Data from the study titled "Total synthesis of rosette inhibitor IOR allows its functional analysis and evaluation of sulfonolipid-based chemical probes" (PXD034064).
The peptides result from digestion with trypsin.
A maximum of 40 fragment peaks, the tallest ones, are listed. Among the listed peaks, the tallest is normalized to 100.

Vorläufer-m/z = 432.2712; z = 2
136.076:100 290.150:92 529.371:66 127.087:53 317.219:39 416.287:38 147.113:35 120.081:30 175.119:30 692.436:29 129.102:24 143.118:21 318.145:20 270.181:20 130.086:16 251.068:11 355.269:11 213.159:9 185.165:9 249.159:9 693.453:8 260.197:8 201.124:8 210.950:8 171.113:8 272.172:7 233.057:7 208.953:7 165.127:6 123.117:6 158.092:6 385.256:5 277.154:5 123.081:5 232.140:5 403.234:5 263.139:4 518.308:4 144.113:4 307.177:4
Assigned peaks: 129.10 is y_1-H2O | 130.09 is y_1-NH3 | 136.08 is imm. Y | 143.12 is internal-GI-CO | 144.11 is a_1 | 147.11 is y_1 | 171.11 is internal-GI | 185.17 is internal-LV-CO | 213.16 is internal-LV | 249.16 is internal-YL-CO | 260.20 is y_2 | 270.18 is internal-LVG | 277.15 is internal-YL | 307.18 is a_2 | 317.22 is y_3 | 318.15 is b_2-NH3 | 416.29 is y_4 | 529.37 is y_5 | 692.44 is y_6
Top candidate: K(carb)YLVGIK (good)
Elemental formula: C41H70N10O10 | Calculated monoisotopic mass: 862.5276 Da | Precursor error: +0.2 ppm | Matched intensity: 59% | Taxon: Salpingoeca rosetta | Stretches of unproven order: none